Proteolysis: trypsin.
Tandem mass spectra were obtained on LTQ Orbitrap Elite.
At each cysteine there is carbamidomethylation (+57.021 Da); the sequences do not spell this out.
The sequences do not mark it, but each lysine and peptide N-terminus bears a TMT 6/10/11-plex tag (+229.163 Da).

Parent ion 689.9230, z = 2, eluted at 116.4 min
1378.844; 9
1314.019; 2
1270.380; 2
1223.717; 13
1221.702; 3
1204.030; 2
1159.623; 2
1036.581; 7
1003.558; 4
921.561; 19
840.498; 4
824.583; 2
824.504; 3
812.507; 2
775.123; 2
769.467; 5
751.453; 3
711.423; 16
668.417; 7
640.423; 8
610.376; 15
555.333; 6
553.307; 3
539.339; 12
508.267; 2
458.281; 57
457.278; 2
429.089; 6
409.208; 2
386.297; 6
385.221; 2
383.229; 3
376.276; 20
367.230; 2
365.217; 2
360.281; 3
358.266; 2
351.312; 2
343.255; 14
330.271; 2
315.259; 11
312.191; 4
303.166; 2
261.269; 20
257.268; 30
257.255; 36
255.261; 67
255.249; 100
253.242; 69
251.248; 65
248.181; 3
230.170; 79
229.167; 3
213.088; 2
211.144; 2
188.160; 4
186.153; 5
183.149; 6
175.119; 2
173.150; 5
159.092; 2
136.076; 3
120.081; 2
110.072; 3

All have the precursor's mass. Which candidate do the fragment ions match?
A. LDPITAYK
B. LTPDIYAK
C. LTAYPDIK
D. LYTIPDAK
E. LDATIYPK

Best fit: A
Series b and y, matched ions: 14 for A, 6 for B, 4 for C, 4 for D and 6 for E.

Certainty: 0.99
Peaks accounted for: 136.076 (imm(Y)) | 230.170 (tag ion) | 312.191 (PIT internal) | 315.259 (a1) | 343.255 (b1) | 358.266 (y1-18) | 376.276 (y1) | 383.229 (PITA internal) | 458.281 (b2) | 539.339 (y2) | 555.333 (b3) | 610.376 (y3) | 640.423 (a4) | 668.417 (b4) | 711.423 (y4) | 751.453 (b5-18) | 769.467 (b5) | 812.507 (a6) | 824.504 (y5) | 840.498 (b6) | 921.561 (y6) | 1003.558 (b7) | 1036.581 (y7)